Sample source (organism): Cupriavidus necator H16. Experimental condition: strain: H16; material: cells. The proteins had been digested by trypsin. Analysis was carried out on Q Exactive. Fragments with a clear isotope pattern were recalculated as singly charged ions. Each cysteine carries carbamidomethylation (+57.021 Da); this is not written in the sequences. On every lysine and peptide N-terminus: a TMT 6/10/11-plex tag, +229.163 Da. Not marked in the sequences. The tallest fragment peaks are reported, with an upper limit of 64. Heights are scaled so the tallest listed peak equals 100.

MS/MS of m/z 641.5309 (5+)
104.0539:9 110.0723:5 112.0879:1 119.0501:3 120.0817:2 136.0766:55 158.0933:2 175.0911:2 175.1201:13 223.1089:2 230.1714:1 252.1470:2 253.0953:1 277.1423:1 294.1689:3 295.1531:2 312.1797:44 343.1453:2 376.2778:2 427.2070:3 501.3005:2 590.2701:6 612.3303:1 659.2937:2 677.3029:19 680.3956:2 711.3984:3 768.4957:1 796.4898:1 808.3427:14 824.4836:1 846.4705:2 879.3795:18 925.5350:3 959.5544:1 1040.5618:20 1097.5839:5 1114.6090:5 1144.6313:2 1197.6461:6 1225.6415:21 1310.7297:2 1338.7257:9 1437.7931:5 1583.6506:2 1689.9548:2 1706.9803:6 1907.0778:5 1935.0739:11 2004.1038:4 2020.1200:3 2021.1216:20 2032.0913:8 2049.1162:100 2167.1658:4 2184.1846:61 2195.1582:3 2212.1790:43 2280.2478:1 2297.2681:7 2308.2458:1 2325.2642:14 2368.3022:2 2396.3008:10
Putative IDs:
1) DRPVVEDGQIVIRPMNYLAMSYDHR (very strong)
Monoisotopic mass: 3202.6219 Da; Precursor mass error: -1.2 ppm; Explained intensity: 93%; Cleavages seen: 19 of 24; Protein match: Dihydrolipoyllysine-residue succinyltransferase component of 2-oxoglutarate dehydrogenase complex (sucB, P52993); Protein positions: 364-388; Protein's organism: Cupriavidus necator
Assigned peaks: b16 2049.1162, a17 2184.1846, Imm-Y 136.0766, y2 312.1797, b17 2212.1790, b9 1225.6415, b7 1040.5618, a16 2021.1216, y5 677.3029, y7 879.3795, y6 808.3427, b18 2325.2642, y1 175.1201, b15 1935.0739, b19 2396.3008, b10 1338.7257, Imm-M 104.0539, b16-NH3 2032.0913, a18 2297.2681, b13 1706.9803, a9 1197.6461, y4 590.2701, Imm-H 110.0723, b11 1437.7931, a15 1907.0778, b8 1097.5839, b17-NH3 2195.1582, b6 925.5350, y3 427.2070, y2-H2O 294.1689, y2-NH3 295.1531, a19 2368.3022, b13-NH3 1689.9548, int PMN 343.1453, b2 501.3005, b4-NH3 680.3956, y1-NH3 158.0933, a10 1310.7297, y5-H2O 659.2937, tag ion 230.1714, a5 768.4957, int DH 253.0953, b5 796.4898, b18-NH3 2308.2458, Imm-R-NH3 112.0879